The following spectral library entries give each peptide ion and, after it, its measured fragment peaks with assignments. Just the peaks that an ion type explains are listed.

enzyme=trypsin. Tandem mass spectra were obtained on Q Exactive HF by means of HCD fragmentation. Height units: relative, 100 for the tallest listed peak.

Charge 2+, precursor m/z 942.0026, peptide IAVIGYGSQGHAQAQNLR
136.0762=9.0%[imm. Y] 157.1341=16.3%[a2] 175.1195=25.2%[y1] 185.1290=98.6%[b2] 185.1654=10.4%[internal VI-CO] 213.1606=8.4%[internal VI] 284.1975=97.5%[b3] 288.2039=8.6%[y2]
334.1773=8.3%[internal IGY] 341.2190=20.2%[internal AVIG] 402.2459=21.3%[y3] 530.3046=22.3%[y4] 601.3433=27.5%[y5] 633.8201=22.4%[y12 2+] 715.3525=23.4%[y13 2+] 729.4020=33.6%[y6]
735.3517=11.9%[y14-NH3 2+] 743.8618=54.5%[y14 2+] 791.4000=9.9%[y15-H2O 2+] 791.9002=11.0%[y15-H2O 2+ iso1] 849.9376=24.1%[y16 2+] 885.4612=9.4%[y17 2+] 885.9579=12.2%[y17 2+ iso1] 932.9960=11.4%[parent-H2O 2+]
933.4907=21.0%[parent-NH3 2+] 937.4957=26.7%[y8] 994.5211=62.7%[y9] 1083.5594=11.2%[b11] 1105.5476=10.4%[y10-NH3] 1122.5796=25.1%[y10] 1154.6038=8.6%[b12] 1209.6091=24.2%[y11]
1266.6333=89.2%[y12] 1282.6565=10.7%[b13] 1429.6924=30.8%[y13] 1469.7017=8.4%[y14-NH3] 1486.7168=100.0%[y14] 1599.8049=24.6%[y15]
Reliability: very strong, 99%

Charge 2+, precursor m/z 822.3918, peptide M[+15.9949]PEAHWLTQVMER
159.0922=14.0%[imm. W] 175.1195=52.5%[y1] 181.0975=18.4%[b2-CH4SO] 200.1400=8.9%[internal QV-CO] 209.1040=10.5%[internal AH] 215.1398=9.3%[internal LT] 227.1030=7.5%[internal PE] 228.1349=14.5%[internal QV]
245.0960=21.7%[b2] 298.1402=8.3%[internal PEA] 310.1404=15.4%[b3-CH4SO] 356.1277=8.3%[b3-H2O] 374.1391=18.7%[b3] 381.1774=9.5%[b4-CH4SO] 435.2006=13.3%[y3] 445.1769=17.7%[b4]
518.2364=15.0%[b5-CH4SO] 534.2715=9.3%[y4] 554.2404=9.2%[a5] 582.2365=12.2%[b5] 600.3049=26.0%[y9 2+] 635.8224=8.9%[y10 2+] 662.3322=11.1%[y5] 704.3142=8.8%[b6-CH4SO]
748.8720=21.7%[y12 2+] 763.3784=47.1%[y6] 790.3896=89.3%[parent-CH4SO 2+] 813.3810=15.0%[parent-H2O 2+] 876.4631=74.2%[y7] 1062.5426=100.0%[y8] 1199.6008=53.1%[y9] 1270.6389=31.8%[y10]
1399.6815=12.6%[y11] 1496.7249=7.0%[y12]
Reliability: very strong, 99%

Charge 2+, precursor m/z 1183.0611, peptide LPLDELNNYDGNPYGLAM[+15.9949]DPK
183.1497=17.0%[a2] 211.1446=21.1%[b2] 226.1555=15.1%[y2-H2O] 244.1662=100.0%[y2] 245.0778=4.7%[internal DE] 318.1454=4.5%[internal PYG] 324.2287=4.6%[b3] 326.1718=30.2%[internal PLD]
334.1074=3.4%[internal AM[+15.9949]D] 358.1613=9.1%[internal LDE] 359.1935=5.9%[y3] 431.2297=3.8%[internal PYGL] 439.2564=16.0%[b4] 442.2315=3.6%[y4-CH4SO] 455.2145=24.7%[internal PLDE] 502.2673=3.1%[internal PYGLA]
506.2292=13.2%[y4] 513.2684=10.6%[y5-CH4SO] 540.3046=14.2%[a5] 550.2891=5.6%[b5-H2O] 568.2990=34.1%[b5] 577.2662=26.0%[y5] 626.3506=3.1%[y6-CH4SO] 653.3883=13.6%[a6]
681.3841=9.4%[b6] 682.3403=7.3%[internal PLDELN] 683.3768=10.2%[y7-CH4SO] 690.3504=7.4%[y6] 747.3719=21.4%[y7] 795.4273=9.6%[b7] 892.4434=4.9%[b8-NH3] 909.4694=7.2%[b8]
910.4427=3.9%[y8] 943.4922=22.7%[y9-CH4SO] 989.4809=3.1%[y9-H2O] 1007.4883=45.4%[y9] 1055.5082=3.4%[b9-NH3] 1072.5314=4.0%[b9] 1114.5580=10.0%[y11-CH4SO] 1121.5271=3.2%[y10]
1178.5529=14.7%[y11] 1187.5608=7.4%[b10] 1229.5885=8.3%[y12-CH4SO] 1293.5809=12.1%[y12] 1341.6057=6.4%[b12-NH3] 1358.6252=10.2%[b12] 1392.6432=4.7%[y13-CH4SO] 1456.6466=6.8%[y13]
1506.6879=5.2%[y14-CH4SO] 1570.6870=6.7%[y14] 1620.7268=5.9%[y15-CH4SO] 1684.7238=8.1%[y15] 1797.8093=3.7%[y16]
Reliability: very strong, 99%

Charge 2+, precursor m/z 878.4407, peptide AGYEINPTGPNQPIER
136.0761=33.1%[imm. Y] 175.1194=6.7%[y1] 193.0977=3.4%[internal GY-CO] 212.1035=2.5%[internal NP] 215.1398=3.0%[internal EI-CO] 221.0927=4.7%[internal GY] 225.1238=1.8%[internal EI-H2O] 228.1349=1.8%[internal IN]
243.1093=2.3%[internal NQ] 243.1341=1.8%[internal EI] 265.1189=1.9%[internal YE-CO] 292.1298=15.2%[b3] 293.1140=12.5%[internal YE] 304.1625=3.4%[y2] 350.1351=6.9%[internal GYE] 393.1776=7.7%[a4]
403.1620=2.2%[b4-H2O] 406.1986=2.9%[internal YEI] 421.1726=24.7%[b4] 463.2202=2.1%[internal GYEI] 506.2626=7.5%[y9 2+] 514.2999=16.6%[y4] 534.2582=4.5%[b5] 554.7919=9.0%[y10 2+]
595.2843=3.4%[internal PTGPNQ] 620.3029=1.8%[a6] 631.2717=2.8%[b6-NH3] 642.3582=3.0%[y5] 648.2997=3.5%[b6] 853.4545=14.8%[y7] 893.4529=2.0%[y8-NH3] 910.4756=21.5%[y8]
1011.5240=9.1%[y9] 1090.5664=5.1%[y10-H2O] 1091.5565=5.9%[y10-NH3] 1108.5769=100.0%[y10] 1204.6157=1.9%[y11-H2O] 1205.5981=4.6%[y11-NH3] 1222.6204=41.8%[y11] 1335.7047=9.8%[y12]
Reliability: very strong, 99%

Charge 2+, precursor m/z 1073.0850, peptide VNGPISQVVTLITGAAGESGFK
183.1495=30.4%[internal PI-CO] 197.1288=13.8%[internal TL-H2O] 201.1239=17.8%[internal IS] 211.1442=20.8%[internal PI] 215.1383=11.3%[internal TL] 228.1342=23.0%[internal QV] 382.2082=15.2%[internal NGPI] 438.2346=29.0%[y4]
464.2507=17.4%[b5-NH3] 624.3004=40.7%[y6] 695.3332=30.6%[y7] 823.3944=55.0%[y9] 924.4427=100.0%[y10] 1037.5261=66.7%[y11] 1150.6086=31.0%[y12] 1251.6636=87.4%[y13]
1350.7273=87.8%[y14] 1449.7876=48.6%[y15] 1577.8459=19.3%[y16] 1664.8790=50.0%[y17]
Reliability: very strong, 99%

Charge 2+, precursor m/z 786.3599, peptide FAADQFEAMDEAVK
120.0813=100.0%[imm. F] 129.1028=19.4%[y1-H2O] 130.0867=12.3%[y1-NH3] 147.1132=25.5%[y1] 187.0719=12.9%[internal AD] 191.1184=69.3%[a2] 219.1135=94.8%[b2] 244.0935=19.9%[internal DQ]
246.1816=8.5%[y2] 258.1094=10.3%[internal AAD] 290.1507=17.4%[b3] 315.1304=14.8%[internal ADQ] 316.1148=8.9%[internal DEA] 317.2191=14.8%[y3] 348.1560=6.5%[internal FEA] 391.1628=6.4%[internal DQF]
405.1779=17.7%[b4] 446.2625=19.1%[y4] 447.1560=9.3%[internal EAMD] 462.1992=6.0%[internal ADQF] 561.2896=19.9%[y5] 575.2675=7.0%[y10-H2O 2+] 692.3302=21.9%[y6] 763.3679=41.4%[y7]
874.3987=8.5%[y8-H2O] 892.4101=47.4%[y8] 1039.4790=48.3%[y9] 1150.5120=17.7%[y10-NH3] 1167.5356=10.4%[y10] 1282.5656=19.3%[y11] 1353.6011=17.6%[y12]
Reliability: very strong, 99%